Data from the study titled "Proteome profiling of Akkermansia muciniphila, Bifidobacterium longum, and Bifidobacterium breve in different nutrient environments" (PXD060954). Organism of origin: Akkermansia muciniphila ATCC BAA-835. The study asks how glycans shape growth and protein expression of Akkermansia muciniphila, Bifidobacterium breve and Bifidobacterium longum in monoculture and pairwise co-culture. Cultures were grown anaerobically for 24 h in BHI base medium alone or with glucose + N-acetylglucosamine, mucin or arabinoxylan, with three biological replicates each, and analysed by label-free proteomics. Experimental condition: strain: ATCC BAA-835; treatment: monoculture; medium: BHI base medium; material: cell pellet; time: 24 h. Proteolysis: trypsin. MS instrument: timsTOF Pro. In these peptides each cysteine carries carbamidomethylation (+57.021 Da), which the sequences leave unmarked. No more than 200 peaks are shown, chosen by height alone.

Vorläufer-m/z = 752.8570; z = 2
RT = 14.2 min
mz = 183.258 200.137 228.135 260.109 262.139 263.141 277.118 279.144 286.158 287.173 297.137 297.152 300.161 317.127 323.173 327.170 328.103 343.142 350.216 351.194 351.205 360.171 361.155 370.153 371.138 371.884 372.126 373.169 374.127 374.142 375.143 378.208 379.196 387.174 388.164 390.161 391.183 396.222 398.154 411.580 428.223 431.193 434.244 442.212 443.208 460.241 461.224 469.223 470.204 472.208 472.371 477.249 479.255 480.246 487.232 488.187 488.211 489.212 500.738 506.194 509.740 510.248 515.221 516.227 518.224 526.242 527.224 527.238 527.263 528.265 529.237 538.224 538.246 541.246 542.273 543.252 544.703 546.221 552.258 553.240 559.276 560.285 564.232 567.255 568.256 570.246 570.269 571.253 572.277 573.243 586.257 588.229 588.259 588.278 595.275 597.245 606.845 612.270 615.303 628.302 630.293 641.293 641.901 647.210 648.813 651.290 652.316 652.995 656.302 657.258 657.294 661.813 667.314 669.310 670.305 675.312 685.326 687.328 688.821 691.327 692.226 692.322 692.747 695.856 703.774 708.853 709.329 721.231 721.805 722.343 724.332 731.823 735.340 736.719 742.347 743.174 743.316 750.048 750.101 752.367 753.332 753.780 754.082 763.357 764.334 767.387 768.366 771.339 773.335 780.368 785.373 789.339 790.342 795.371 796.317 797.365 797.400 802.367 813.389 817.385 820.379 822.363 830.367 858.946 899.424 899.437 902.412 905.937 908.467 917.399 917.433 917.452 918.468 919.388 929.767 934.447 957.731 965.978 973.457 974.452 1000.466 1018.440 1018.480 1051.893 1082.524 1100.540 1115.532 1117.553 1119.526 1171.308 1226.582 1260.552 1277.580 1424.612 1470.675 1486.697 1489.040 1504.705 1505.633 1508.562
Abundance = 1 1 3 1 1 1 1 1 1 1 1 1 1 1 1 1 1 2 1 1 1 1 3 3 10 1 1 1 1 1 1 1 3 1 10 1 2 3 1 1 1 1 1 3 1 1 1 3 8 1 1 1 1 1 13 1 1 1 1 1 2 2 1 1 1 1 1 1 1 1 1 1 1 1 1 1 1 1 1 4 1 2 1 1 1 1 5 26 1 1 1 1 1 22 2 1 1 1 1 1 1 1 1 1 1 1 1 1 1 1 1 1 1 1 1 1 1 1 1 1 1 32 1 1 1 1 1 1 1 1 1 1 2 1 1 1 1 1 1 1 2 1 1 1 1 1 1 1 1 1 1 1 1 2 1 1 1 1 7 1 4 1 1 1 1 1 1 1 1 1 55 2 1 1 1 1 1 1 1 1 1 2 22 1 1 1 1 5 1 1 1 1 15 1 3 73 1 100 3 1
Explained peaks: y2 = 262.139, y3 = 391.183, y4 = 538.246, y5 = 595.275, y6 = 692.322, y7 = 763.357, y8 = 820.379, y9 = 917.433, y10 = 1018.480, y10(2+) = 509.740, y11 = 1117.553, y11(2+) = 559.276, y12 = 1277.580, y13(2+) = 688.821, b2 = 228.135, b3 = 388.164, b4 = 487.232, b5 = 588.278, b6 = 685.326, b7 = 742.347, b8 = 813.389, y3-18 = 373.169, y8-18 = 802.367, y9-18 = 899.424, y10-18 = 1000.466, y10-18(2+) = 500.738, y12-17 = 1260.552, y12-18(2+) = 630.293, b3-18 = 370.153, b3-17 = 371.138, b4-18 = 469.223, b4-17 = 470.204, b5-18 = 570.269, b5-17 = 571.253, b6-18 = 667.314, b7-18 = 724.332, b8-18 = 795.371, a2 = 200.137, a3 = 360.171, a5 = 560.285, parent = 1504.705, int FE = 277.118, int PGAP = 323.173, int CVT-18 = 343.142, int CVT = 361.155, int PGFE = 431.193, int PGAPGF = 527.263, int PGFED = 546.221
Candidates:
1. QVCVTPGAPGFEDK: 99%
Modifications: only the fixed ones; Precursor error: -2.2 ppm; Intensity explained: 70%; Source protein: Peptidase M42 family protein (Amuc_0867, B2UQG5); Position in protein: 8-21